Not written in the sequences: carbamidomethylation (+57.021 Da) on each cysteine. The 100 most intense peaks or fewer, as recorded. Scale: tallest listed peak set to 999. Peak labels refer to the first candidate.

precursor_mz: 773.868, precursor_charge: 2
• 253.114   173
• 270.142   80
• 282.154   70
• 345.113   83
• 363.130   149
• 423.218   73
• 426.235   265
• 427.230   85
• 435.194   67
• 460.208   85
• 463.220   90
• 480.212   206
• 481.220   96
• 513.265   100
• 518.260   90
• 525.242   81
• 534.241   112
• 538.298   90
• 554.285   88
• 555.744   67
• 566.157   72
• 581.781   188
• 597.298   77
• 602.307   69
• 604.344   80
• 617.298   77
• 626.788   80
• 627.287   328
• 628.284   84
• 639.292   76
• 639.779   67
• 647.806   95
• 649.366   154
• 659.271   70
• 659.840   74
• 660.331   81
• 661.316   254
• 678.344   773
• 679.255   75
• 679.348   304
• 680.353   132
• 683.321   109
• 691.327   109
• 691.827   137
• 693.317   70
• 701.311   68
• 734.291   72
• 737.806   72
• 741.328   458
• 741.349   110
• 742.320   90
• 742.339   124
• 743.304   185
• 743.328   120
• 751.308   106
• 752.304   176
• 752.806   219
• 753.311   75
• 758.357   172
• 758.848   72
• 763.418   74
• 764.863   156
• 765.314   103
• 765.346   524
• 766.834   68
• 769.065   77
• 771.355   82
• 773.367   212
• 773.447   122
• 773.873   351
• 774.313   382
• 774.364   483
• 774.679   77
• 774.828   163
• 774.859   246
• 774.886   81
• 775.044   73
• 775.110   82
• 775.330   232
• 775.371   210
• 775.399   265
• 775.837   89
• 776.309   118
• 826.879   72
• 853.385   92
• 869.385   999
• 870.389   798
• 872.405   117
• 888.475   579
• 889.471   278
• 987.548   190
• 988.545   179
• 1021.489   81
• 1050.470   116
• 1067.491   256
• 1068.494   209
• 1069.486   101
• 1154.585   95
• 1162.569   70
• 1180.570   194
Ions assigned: 253.114 = y2 +SF, 678.344 = y6, 480.212 = b4, 627.287 = b5 +F, 741.328 = b6 +N, 869.385 = b7 +Q, 435.194 = b7²⁺, 1067.491 = b9 +PT, 534.241 = b9²⁺, 1180.570 = b10 +L, 647.806 = b11²⁺ +N, 691.327 = b12²⁺ +S, 463.220 = y4-NH3, 660.331 = y6-H2O, 661.316 = y6-NH3, 1050.470 = b9-NH3, 525.242 = b9-H2O²⁺, 1162.569 = b10-H2O, 581.781 = b10-H2O²⁺, 639.292 = b11-NH3²⁺, 764.863 = prec-H2O²⁺, 765.346 = prec-NH3²⁺, 426.235 = int(PTLN), 513.265 = int(PTLNS), 481.220 = b4+i, 628.284 = b5+i, 679.348 = y6+i, 680.353 = y6+2i, 691.827 = b12²⁺+i, 870.389 = b7+i, 1068.494 = b9+i
Best hit: HQDVFNQPTLNSF
P(correct): 0.99
Close rivals: none in contention
PTMs: none | Backbone bonds with an ion: 8 of 12 | Protein match: Fumarylacetoacetase (FAH, P16930) | Protein's organism: Homo sapiens | Termini: one end was not made by the enzyme

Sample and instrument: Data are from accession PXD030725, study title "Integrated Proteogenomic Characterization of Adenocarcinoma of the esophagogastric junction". Source species: Homo sapiens. Experimental condition: material: esophagogastric junction tissue. Digest: trypsin. Instrument = autoflex.